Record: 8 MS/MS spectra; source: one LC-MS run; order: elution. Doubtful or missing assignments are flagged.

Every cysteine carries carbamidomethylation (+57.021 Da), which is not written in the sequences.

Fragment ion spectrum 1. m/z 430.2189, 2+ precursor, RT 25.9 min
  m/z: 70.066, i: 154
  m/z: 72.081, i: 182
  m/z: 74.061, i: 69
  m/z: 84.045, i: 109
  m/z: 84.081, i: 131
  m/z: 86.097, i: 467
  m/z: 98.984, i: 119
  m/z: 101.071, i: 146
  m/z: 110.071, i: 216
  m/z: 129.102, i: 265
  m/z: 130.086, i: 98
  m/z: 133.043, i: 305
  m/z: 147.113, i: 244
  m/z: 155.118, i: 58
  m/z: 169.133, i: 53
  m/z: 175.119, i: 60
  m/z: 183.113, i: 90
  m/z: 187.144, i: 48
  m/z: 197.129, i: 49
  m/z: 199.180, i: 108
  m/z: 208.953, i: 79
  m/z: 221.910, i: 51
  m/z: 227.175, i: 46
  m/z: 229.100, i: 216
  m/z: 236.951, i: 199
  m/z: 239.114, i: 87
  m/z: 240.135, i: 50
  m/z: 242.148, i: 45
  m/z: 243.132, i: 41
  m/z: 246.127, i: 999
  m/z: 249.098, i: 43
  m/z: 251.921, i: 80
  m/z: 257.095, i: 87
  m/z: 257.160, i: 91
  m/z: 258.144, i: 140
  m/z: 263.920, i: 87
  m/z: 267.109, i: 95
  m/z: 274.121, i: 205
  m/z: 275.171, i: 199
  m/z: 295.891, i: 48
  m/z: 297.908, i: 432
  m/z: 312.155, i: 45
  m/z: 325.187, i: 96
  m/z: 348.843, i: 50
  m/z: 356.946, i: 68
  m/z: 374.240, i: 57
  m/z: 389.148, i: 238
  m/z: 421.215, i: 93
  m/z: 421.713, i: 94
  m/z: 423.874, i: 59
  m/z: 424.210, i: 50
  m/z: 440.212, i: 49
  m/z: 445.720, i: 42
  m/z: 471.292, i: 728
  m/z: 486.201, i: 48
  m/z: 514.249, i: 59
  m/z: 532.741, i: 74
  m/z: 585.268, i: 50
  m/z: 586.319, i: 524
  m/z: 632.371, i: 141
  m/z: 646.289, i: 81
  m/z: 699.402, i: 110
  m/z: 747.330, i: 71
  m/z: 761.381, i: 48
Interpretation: CLDPVQK, 99%
Monoisotopic mass: 858.4269 Da; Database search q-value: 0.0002
Identified fragments:
70.066,imm(P)
72.081,imm(V)
84.045,imm(Q-NH3)
84.081,imm(K-NH3)
86.097,imm(L/I)
101.071,imm(Q)
129.102,y1-H2O
130.086,y1-NH3
133.043,a1
147.113,y1
169.133,int. PV-CO
197.129,int. PV
246.127,a2
257.160,y2-H2O
258.144,y2-NH3
274.121,b2
275.171,y2
312.155,int. DPV
325.187,int. PVQ
374.240,y3
389.148,b3
421.215,precursor-H2O 2+
421.713,precursor-H2O 2+ 13C
440.212,int. DPVQ
471.292,y4
486.201,b4
585.268,b5
586.319,y5
699.402,y6

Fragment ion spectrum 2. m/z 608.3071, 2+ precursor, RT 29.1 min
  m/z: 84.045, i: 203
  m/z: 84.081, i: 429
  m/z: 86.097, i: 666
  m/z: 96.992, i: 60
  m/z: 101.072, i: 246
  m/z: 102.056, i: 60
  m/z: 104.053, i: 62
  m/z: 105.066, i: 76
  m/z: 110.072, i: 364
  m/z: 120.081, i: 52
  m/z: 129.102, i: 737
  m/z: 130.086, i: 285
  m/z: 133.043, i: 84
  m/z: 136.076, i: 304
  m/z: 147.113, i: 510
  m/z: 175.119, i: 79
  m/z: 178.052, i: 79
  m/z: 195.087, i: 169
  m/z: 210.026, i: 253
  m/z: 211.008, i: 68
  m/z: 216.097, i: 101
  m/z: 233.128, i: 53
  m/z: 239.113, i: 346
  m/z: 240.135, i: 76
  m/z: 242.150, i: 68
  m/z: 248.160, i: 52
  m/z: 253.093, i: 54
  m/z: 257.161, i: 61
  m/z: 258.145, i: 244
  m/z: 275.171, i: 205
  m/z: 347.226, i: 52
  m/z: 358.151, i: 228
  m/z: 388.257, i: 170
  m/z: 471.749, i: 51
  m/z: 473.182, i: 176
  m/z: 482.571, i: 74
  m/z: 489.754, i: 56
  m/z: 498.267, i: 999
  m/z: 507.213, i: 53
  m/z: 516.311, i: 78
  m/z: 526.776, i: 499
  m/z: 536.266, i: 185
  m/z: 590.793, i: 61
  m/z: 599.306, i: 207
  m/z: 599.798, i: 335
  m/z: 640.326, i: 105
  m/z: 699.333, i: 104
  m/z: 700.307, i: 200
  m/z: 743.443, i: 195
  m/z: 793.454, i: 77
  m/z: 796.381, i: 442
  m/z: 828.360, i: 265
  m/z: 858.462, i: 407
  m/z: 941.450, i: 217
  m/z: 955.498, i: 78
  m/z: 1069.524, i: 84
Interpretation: YGHDNLQLQK, 99%
Monoisotopic mass: 1214.6044 Da; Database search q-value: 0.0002
Identified fragments:
84.045,imm(Q-NH3)
84.081,imm(K-NH3)
86.097,imm(L/I)
101.072,imm(Q)
110.072,imm(H)
129.102,y1-H2O
130.086,y1-NH3
136.076,imm(Y)
147.113,y1
195.087,int. GH
242.150,int. LQ
253.093,int. HD
257.161,y2-H2O
258.145,y2-NH3
275.171,y2
358.151,b3
388.257,y3
473.182,b4
489.754,y8-NH3 2+
498.267,y8 2+
516.311,y4
526.776,y9 2+
599.306,precursor-H2O 2+
599.798,precursor-NH3 2+
700.307,b6
743.443,y6
828.360,b7
858.462,y7
941.450,b8
1069.524,b9

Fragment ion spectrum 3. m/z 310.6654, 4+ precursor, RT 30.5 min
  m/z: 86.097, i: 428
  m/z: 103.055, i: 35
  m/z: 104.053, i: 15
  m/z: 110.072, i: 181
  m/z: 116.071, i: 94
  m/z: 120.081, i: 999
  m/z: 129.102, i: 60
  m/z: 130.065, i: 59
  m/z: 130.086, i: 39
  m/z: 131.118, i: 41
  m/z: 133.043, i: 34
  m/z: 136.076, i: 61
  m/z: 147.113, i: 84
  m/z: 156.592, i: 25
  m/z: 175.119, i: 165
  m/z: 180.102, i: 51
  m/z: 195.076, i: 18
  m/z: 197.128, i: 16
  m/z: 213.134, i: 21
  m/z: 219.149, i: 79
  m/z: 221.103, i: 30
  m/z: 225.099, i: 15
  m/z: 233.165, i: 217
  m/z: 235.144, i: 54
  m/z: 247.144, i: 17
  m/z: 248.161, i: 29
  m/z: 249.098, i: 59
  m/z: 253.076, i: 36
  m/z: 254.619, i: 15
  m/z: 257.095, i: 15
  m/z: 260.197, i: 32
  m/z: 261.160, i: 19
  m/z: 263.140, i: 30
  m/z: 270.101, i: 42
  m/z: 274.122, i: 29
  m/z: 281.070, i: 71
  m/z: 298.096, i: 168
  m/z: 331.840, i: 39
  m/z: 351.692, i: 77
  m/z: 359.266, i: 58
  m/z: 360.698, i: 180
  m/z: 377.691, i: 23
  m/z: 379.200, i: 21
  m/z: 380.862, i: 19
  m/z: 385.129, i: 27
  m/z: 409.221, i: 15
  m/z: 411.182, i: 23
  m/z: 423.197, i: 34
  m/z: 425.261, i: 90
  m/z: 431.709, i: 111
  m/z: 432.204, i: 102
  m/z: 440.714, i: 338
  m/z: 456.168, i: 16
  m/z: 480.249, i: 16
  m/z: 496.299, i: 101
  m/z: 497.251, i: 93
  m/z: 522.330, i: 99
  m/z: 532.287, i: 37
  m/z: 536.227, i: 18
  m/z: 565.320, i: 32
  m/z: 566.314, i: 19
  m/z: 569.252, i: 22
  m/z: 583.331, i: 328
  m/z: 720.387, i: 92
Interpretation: VFICHSALHR, 99%
Monoisotopic mass: 1238.6342 Da; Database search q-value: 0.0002
Identified fragments:
86.097,imm(L/I)
110.072,imm(H)
120.081,imm(F)
133.043,imm(C(cam))
156.592,y2 2+
175.119,y1
213.134,y3 2+
219.149,a2
225.099,int. HS
233.165,int. FI-CO
247.144,b2
261.160,int. FI
270.101,int. CH-CO
274.122,int. IC
298.096,int. CH
331.840,y8 3+
351.692,y6-H2O 2+
360.698,y6 2+
380.862,y9 3+
385.129,int. CHS
409.221,int. HSAL
411.182,int. ICH
425.261,y3
431.709,y7-H2O 2+
432.204,y7-NH3 2+
440.714,y7 2+
456.168,int. CHSA
496.299,y4
497.251,y8 2+
565.320,y5-H2O
583.331,y5
720.387,y6

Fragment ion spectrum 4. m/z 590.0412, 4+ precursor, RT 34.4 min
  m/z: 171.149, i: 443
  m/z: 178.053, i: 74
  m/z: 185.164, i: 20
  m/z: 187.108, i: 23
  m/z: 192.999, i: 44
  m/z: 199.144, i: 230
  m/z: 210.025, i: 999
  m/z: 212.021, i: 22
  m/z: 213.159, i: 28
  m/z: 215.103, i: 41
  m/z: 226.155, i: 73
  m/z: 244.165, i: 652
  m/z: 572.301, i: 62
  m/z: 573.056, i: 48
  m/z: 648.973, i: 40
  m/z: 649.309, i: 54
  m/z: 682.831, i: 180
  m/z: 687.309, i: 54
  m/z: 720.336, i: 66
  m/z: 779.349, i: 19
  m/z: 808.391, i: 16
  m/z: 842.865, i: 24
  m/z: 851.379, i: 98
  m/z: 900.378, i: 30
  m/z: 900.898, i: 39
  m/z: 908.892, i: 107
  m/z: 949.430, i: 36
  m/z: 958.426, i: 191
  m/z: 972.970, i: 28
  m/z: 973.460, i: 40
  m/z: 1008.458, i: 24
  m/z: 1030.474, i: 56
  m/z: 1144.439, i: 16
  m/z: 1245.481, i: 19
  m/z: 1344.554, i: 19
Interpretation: VVVDGSGQCHSTDTVKNTLDPK, 60%
Identified fragments:
171.149,a2
187.108,int. VD-CO
199.144,b2
215.103,int. VD
226.155,y2-H2O
244.165,y2
648.973,y18 3+
649.309,y18 3+ 13C
687.309,y19 3+
720.336,y20 3+
808.391,y14 2+
972.970,y18 2+
1030.474,y19 2+

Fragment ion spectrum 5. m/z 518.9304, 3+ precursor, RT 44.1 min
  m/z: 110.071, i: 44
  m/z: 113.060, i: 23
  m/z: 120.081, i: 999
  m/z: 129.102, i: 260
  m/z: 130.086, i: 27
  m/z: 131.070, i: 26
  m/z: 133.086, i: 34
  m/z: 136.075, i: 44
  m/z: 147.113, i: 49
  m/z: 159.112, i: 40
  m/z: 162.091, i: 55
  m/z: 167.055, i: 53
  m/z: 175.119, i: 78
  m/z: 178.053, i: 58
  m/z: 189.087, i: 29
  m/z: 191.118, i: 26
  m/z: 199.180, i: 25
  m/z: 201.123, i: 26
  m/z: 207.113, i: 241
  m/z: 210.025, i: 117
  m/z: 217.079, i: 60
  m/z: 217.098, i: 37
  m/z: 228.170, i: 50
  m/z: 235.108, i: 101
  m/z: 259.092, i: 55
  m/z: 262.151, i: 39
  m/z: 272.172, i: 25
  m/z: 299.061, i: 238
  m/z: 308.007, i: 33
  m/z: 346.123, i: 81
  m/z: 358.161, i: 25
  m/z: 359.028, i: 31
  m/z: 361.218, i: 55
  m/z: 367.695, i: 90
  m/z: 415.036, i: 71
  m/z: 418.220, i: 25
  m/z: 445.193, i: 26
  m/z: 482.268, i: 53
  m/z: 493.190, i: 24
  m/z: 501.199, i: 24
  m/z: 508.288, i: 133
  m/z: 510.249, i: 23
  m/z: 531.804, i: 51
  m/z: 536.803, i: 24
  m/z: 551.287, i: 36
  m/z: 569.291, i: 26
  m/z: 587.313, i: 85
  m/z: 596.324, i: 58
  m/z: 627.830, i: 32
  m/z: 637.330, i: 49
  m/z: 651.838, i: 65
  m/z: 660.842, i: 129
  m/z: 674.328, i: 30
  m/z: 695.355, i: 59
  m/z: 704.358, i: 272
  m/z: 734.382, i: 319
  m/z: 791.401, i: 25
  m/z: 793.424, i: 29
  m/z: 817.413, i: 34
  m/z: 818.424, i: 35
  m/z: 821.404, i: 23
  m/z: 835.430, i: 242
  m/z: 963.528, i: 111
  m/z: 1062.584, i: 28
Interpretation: FSEEVKTPEFVSR, 99%
Monoisotopic mass: 1553.7726 Da; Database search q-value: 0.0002
Identified fragments:
120.081,imm(F)
175.119,y1
207.113,a2
217.098,b2-H2O
228.170,int. VK
235.108,b2
259.092,int. EE
262.151,y2
346.123,int. SEE
358.161,int. EEV
361.218,y3
367.695,y6 2+
418.220,y7 2+
445.193,int. SEEV
482.268,y8 2+
493.190,b4
508.288,y4
531.804,y9 2+
587.313,y10-H2O 2+
596.324,y10 2+
637.330,y5
651.838,y11-H2O 2+
660.842,y11 2+
695.355,y12-H2O 2+
704.358,y12 2+
734.382,y6
817.413,y7-H2O
821.404,b7
835.430,y7
963.528,y8
1062.584,y9

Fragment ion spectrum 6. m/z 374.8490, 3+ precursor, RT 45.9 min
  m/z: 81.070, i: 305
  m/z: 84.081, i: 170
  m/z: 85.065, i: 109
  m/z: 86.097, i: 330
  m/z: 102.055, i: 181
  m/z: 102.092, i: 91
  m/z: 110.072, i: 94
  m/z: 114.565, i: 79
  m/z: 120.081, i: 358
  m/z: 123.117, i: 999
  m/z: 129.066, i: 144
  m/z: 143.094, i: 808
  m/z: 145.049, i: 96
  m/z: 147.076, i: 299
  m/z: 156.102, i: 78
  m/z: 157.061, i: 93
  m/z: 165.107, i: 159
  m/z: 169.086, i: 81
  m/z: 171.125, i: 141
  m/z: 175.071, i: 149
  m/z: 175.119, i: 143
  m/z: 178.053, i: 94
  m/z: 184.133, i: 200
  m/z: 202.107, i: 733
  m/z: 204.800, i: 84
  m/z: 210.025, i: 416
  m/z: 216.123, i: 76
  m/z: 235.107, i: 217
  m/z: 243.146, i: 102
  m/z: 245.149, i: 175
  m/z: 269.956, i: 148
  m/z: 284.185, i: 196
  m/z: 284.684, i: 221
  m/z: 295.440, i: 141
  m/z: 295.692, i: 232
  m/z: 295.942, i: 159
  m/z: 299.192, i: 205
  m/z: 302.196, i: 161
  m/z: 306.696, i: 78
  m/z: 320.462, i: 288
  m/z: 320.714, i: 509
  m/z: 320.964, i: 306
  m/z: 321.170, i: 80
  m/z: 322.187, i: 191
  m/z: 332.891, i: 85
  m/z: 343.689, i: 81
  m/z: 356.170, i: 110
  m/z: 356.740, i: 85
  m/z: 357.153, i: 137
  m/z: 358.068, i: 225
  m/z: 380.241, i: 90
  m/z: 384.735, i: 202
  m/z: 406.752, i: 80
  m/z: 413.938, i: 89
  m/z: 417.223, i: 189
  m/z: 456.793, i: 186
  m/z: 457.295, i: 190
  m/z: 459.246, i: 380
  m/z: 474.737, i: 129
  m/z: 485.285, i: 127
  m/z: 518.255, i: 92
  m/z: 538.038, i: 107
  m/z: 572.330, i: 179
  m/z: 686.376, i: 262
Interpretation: SSDFNIHFR, 99%
Monoisotopic mass: 1121.5254 Da; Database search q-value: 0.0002
Identified fragments:
86.097,imm(L/I)
110.072,imm(H)
120.081,imm(F)
147.076,a2
157.061,b2-H2O
175.071,b2
175.119,y1
322.187,y2
343.689,y5 2+
417.223,y6 2+
459.246,y3
474.737,y7 2+
518.255,y8 2+
572.330,y4
686.376,y5

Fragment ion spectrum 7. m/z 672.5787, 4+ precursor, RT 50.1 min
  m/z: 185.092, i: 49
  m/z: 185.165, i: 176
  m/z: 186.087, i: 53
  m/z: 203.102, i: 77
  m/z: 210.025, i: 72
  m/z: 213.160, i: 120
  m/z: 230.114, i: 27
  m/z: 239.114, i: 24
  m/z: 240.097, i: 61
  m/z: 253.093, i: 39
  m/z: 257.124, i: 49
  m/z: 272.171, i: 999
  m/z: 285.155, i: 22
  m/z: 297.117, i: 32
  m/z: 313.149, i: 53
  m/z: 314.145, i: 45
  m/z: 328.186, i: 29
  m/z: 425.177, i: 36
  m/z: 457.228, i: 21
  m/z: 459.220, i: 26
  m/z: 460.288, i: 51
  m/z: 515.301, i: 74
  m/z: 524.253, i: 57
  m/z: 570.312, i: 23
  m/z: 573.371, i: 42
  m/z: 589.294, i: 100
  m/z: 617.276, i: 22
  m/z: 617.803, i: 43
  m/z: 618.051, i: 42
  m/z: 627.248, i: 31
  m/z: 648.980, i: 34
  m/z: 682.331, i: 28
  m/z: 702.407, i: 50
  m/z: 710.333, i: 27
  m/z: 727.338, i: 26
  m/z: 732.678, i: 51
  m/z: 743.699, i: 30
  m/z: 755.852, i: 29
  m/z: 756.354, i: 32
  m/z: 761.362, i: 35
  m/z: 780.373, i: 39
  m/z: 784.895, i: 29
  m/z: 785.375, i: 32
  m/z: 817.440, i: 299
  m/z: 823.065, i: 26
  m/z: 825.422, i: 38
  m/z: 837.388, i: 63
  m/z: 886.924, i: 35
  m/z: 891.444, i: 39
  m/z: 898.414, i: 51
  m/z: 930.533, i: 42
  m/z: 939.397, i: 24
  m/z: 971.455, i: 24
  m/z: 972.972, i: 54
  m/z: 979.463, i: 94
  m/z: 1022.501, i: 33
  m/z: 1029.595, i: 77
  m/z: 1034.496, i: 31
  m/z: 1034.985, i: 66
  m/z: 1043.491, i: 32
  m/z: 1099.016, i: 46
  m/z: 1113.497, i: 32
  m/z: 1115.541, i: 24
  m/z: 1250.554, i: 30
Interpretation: TTQQGQVYFLHTQTGVSTWHDPR, 90%
Monoisotopic mass: 2686.2888 Da; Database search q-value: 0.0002
Identified fragments:
185.092,b2-H2O
186.087,int. QG
203.102,b2
230.114,int. TQ
239.114,int. HT
253.093,int. HD
257.124,int. QQ
272.171,y2
285.155,int. GQV
313.149,b3-H2O
314.145,int. QQG
459.220,b4
524.253,y4
648.980,y16 3+
710.333,y5
743.699,y19 3+
761.362,y13 2+
837.388,b15-NH3 2+
886.924,b16-NH3 2+
891.444,y15 2+
898.414,y7
972.972,y16 2+
979.463,y8-H2O
1022.501,y17 2+

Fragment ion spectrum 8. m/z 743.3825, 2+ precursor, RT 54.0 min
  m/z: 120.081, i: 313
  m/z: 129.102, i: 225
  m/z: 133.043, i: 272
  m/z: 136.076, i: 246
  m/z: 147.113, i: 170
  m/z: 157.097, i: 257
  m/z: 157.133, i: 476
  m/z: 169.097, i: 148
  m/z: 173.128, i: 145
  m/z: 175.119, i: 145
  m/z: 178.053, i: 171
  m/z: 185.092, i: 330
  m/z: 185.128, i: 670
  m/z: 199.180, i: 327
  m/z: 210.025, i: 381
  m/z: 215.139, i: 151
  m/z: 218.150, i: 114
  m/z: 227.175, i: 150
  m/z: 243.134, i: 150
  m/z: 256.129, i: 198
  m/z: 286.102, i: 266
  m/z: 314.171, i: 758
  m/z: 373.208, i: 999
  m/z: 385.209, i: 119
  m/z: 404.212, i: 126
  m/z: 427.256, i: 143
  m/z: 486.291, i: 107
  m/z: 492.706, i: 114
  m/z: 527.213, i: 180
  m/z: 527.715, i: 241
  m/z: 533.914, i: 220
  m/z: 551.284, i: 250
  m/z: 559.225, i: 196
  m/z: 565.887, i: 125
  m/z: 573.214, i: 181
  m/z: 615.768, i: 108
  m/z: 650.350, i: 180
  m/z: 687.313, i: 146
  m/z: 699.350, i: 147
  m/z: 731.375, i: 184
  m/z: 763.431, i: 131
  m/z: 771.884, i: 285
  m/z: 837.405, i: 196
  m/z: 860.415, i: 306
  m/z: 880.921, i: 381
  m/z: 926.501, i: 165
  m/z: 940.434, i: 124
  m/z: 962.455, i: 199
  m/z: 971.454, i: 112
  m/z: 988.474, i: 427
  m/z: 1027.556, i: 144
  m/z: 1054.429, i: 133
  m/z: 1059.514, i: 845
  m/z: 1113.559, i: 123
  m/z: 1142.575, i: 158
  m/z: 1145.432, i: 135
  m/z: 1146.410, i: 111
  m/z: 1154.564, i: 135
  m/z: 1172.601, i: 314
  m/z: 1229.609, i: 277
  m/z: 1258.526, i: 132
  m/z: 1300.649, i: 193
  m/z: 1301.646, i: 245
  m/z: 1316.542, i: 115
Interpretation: ALEIAQEMNIPEK, 99%
Monoisotopic mass: 1484.7545 Da; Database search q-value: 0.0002
Identified fragments:
129.102,y1-H2O
147.113,y1
157.133,a2
185.128,b2
314.171,b3
373.208,y3
427.256,b4
486.291,y4
699.350,y12-NH3 2+
731.375,y6
860.415,y7
971.454,y8-NH3
988.474,y8
1059.514,y9
1113.559,b10
1172.601,y10
1301.646,y11

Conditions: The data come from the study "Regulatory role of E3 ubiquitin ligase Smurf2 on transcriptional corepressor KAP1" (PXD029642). Derived from Homo sapiens. Sample details: strain: HEK293T; material: cells; genotype: FLAG-KAP1 overexpression. Proteolysis: trypsin. Mass spectrometer: Q Exactive. Fragmentation method: HCD.